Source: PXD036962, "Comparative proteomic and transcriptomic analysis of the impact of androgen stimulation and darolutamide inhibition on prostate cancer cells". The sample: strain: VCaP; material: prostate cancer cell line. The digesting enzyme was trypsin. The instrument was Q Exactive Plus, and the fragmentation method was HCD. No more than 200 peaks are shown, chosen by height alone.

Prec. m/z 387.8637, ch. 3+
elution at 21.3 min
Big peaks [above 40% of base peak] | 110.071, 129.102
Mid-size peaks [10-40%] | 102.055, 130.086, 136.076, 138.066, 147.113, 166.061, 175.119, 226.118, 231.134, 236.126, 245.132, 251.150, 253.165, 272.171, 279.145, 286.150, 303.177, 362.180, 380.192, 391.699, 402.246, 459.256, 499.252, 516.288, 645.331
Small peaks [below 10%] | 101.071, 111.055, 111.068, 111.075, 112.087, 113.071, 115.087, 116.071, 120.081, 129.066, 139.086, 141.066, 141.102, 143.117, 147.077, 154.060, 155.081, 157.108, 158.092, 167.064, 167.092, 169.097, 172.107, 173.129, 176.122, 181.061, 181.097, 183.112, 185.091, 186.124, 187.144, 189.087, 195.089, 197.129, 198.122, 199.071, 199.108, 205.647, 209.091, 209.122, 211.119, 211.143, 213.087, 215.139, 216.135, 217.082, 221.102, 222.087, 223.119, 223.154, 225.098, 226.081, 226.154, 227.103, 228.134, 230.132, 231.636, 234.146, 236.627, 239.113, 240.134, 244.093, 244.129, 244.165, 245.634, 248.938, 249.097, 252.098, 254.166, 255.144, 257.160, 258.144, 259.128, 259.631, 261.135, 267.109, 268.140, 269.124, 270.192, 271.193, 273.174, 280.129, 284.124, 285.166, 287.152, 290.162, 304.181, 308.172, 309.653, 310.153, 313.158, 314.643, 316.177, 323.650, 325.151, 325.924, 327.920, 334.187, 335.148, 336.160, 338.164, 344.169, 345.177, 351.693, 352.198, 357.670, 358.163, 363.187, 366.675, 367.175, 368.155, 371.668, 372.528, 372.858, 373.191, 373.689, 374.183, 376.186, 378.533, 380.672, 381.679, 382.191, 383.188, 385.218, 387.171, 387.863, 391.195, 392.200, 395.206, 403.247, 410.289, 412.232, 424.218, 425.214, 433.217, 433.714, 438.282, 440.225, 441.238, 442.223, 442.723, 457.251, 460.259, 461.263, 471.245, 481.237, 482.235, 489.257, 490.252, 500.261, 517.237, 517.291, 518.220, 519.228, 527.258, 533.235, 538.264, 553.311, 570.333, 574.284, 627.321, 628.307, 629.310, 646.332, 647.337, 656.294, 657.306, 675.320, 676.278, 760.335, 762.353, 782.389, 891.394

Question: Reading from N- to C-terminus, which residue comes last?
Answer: It is arginine (R).

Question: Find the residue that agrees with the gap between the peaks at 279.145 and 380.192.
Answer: The residue mass of threonine (T) is 101.048, which matches the gap of 101.047.

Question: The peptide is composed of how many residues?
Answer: 9 residues long.

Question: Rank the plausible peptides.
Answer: (+27.99)-HLTHENVQR
ID confidence: 0.90

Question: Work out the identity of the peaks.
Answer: 101.071 [Imm-Q]; 102.055 [Imm-E]; 110.071 [Imm-H]; 111.075 [Imm-H iso1]; 112.087 [Imm-R-NH3]; 138.066 [a1]; 157.108 [y1-H2O]; 158.092 [y1-NH3]; 166.061 [b1]; 167.064 [b1 iso1]; 175.119 [y1]; 176.122 [y1 iso1]; 187.144 [int(LT-CO)]; 197.129 [int(LT-H2O)]; 211.119 [int(TH-CO)]; 215.139 [int(LT)]; 221.102 [int(TH-H2O)]; 226.081 [int(EN-H2O)]; 228.134 [int(VQ)]; 239.113 [int(TH)]; 244.093 [int(EN)]; 249.097 [int(HE-H2O)]; 251.150 [a2]; 259.128 [b4²⁺]; 259.631 [b4²⁺ iso1]; 261.135 [b2-H2O]; 267.109 [int(HE)]; 279.145 [b2]; 285.166 [y2-H2O]; 286.150 [y2-NH3]; 287.152 [y2-NH3 iso1]; 303.177 [y2]; 304.181 [y2 iso1]; 314.643 [b5-H2O²⁺]; 323.650 [b5²⁺]; 352.198 [a3]; 362.180 [b3-H2O]; 363.187 [b3-H2O iso1]; 368.155 [int(THE)]; 371.668 [b6-H2O²⁺]; 380.192 [b3]; 380.672 [b6²⁺]; 382.191 [p-NH3³⁺]; 383.188 [y6-NH3²⁺]; 385.218 [y3-NH3]; 387.863 [p³⁺]; 391.699 [y6²⁺]; 392.200 [y6²⁺ iso1]; 402.246 [y3]; 403.247 [y3 iso1]; 433.217 [y7-H2O²⁺]; 442.223 [y7²⁺]; 442.723 [y7²⁺ iso1]; 481.237 [int(LTHE)]; 490.252 [y8-NH3²⁺]; 516.288 [y4]; 517.291 [y4 iso1]; 627.321 [y5-H2O]; 628.307 [y5-NH3]; 629.310 [y5-NH3 iso1]; 645.331 [y5]; 646.332 [y5 iso1]; 647.337 [y5 iso2]; 760.335 [b6]; 782.389 [y6]

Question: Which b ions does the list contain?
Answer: b1, b2, b3, b4, b5 and b6.

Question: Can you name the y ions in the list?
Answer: y1, y2, y3, y4, y5, y6 and y7.